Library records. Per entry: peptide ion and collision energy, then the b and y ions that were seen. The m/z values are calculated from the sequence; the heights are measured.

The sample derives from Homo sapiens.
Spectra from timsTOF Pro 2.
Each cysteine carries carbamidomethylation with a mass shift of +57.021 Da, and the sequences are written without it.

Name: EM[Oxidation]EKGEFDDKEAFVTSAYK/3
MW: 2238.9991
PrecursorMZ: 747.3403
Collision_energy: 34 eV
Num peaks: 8
406.1279 77 b3
629.8193 100 y11++
668.3614 38 y6
815.4298 40 y7
886.4669 52 y8
982.3823 89 b8
982.4678 52 y17++
1097.4092 31 b9

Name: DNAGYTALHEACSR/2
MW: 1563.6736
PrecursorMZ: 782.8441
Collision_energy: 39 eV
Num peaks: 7
358.1357 34 b4
422.1816 42 y3
622.2614 35 y5
759.3203 100 y6
872.4043 35 y7
1044.4891 28 y9
1072.4694 32 b10

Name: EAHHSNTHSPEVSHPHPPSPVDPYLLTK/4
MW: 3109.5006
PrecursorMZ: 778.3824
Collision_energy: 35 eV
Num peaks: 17
361.2445 37 y3
457.6968 38 b8++
475.2048 10 b4
501.2128 100 b9++
614.2605 20 b11++
663.8688 28 y12++
707.3107 29 b13++
734.4447 25 y6
775.8402 39 b14++
777.3275 19 b7
892.8960 46 b16++
892.9702 13 y16++
914.3864 18 b8
1001.4184 23 b9
1055.5520 19 y19++
1132.6249 19 y10
1326.7303 16 y12

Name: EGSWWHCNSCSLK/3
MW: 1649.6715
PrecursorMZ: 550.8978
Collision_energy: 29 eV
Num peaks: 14
260.1969 26 y2
297.6494 2 y5++
347.2289 11 y3
503.2157 89 y8++
507.2596 20 y4
594.2916 16 y5
596.2553 100 y9++
689.2950 18 y10++
708.3345 24 y6
732.8110 44 y11++
761.3217 27 y12++
783.3209 23 b6
868.3652 60 y7
1005.4241 12 y8

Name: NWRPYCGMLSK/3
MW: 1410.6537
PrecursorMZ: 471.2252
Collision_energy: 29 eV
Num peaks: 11
234.1448 100 y2
347.2289 44 y3
478.2694 45 y4
533.2233 57 b8++
535.2908 68 y5
556.2730 70 y9++
649.3126 75 y10++
695.3215 48 y6
858.3848 70 y7
955.4376 56 y8
1065.4393 53 b8

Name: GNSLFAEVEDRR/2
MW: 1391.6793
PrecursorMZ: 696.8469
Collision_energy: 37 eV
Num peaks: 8
259.1037 100 b3
331.2201 79 y2
590.2933 79 b6
674.3580 30 y5
803.4006 41 y6
1021.5062 33 y8
1062.4739 47 b10
1221.6222 11 y10

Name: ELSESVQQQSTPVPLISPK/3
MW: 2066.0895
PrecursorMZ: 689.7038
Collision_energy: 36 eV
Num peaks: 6
331.1976 100 y3
546.2406 65 b5
654.4185 92 y6
850.5397 55 y8
951.5873 61 y9
1038.6194 48 y10

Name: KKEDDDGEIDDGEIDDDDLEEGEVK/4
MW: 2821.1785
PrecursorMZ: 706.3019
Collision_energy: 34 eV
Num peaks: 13
432.2453 100 y4
561.2878 54 y5
573.2515 90 b10++
630.7650 60 b11++
659.2757 42 b12++
690.3304 42 y6
723.7970 67 b13++
731.3206 43 b6
803.4146 63 y7
837.8525 54 b15++
1010.3929 55 b18++
1260.5226 47 b11
1317.5441 23 b12

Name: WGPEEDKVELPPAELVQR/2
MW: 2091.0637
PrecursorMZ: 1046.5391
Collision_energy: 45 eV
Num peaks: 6
714.2729 40 b6
715.4097 85 y6
909.5153 86 y8
941.4363 84 b8
1070.4789 100 b9
1183.5630 74 b10

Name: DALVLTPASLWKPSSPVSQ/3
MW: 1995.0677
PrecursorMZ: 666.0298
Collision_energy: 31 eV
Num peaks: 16
234.1084 35 y2
300.1554 100 b3
399.2238 47 b4
430.2296 36 y4
512.3079 47 b5
613.3555 73 b6
648.3715 40 b12++
692.3670 91 y13++
701.3464 40 y7
742.8908 51 y14++
799.4329 38 y15++
829.4414 26 y8
848.9670 27 y16++
868.4775 22 b9
1128.6047 9 y10
1295.7358 35 b12

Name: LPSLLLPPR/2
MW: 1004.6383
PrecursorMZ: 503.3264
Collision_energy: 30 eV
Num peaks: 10
298.1761 44 b3
369.2245 100 y3
411.2602 65 b4
482.3085 49 y4
524.3442 37 b5
595.3926 56 y5
637.4283 32 b6
708.4767 34 y6
795.5087 98 y7
892.5615 28 y8